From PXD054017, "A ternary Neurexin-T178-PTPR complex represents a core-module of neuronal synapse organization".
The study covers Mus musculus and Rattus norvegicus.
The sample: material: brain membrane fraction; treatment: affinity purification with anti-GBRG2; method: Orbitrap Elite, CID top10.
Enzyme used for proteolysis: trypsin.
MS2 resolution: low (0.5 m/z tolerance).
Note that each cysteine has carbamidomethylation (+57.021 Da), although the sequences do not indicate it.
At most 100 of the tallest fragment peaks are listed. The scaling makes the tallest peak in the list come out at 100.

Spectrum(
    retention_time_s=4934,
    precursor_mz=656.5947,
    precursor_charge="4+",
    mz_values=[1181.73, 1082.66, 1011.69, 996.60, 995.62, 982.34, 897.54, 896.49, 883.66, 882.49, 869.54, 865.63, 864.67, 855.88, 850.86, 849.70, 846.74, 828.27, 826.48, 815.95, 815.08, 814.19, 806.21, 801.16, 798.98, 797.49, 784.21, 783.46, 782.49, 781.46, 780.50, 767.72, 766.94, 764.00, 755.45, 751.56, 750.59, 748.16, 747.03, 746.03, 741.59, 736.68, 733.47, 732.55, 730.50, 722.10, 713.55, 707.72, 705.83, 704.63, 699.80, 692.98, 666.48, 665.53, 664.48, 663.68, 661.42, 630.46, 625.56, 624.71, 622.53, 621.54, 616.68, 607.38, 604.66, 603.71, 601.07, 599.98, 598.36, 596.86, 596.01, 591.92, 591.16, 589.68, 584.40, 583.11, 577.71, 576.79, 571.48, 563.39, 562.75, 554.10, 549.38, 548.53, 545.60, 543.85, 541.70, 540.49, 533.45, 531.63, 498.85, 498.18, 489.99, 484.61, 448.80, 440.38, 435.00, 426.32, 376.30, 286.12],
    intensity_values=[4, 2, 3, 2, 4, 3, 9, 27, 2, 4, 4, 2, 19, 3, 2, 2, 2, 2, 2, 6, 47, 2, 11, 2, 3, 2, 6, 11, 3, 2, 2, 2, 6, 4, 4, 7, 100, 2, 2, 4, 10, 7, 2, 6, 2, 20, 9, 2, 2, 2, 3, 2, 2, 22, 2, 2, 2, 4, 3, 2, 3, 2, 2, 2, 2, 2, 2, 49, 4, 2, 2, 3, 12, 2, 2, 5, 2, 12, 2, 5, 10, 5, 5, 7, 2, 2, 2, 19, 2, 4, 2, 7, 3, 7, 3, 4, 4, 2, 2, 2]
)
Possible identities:
  VIHDNFGIVEGLMTT[+27.9949]VHAITATQK - 75%
  VIHDNFGIVEGLMT[+27.9949]TVHAITATQK - 5%
Observed mass: 2622.350 Da
What each peak is (first sequence):
y5: 548.53
y6 +I: 661.42
y7 +A: 732.55
y8 +H: 869.54
y11++ +TT[+27.9949]V: 599.98
y12++ +M: 665.53
y13++ +L: 722.10
y14++ +G: 750.59
y15++ +E: 815.08
y16++ +V: 864.67
y16+++: 576.79
b7: 783.46
b8 +I: 896.49
b9 +V: 995.62
b10++ +E: 562.75
b13++ +GLM: 713.55
y14-H2O++: 741.59
y15-H2O++: 806.21
b11++ or y11-H2O++: 591.16
y7 isotope: 733.47
b8 isotope: 897.54
b9 isotope: 996.60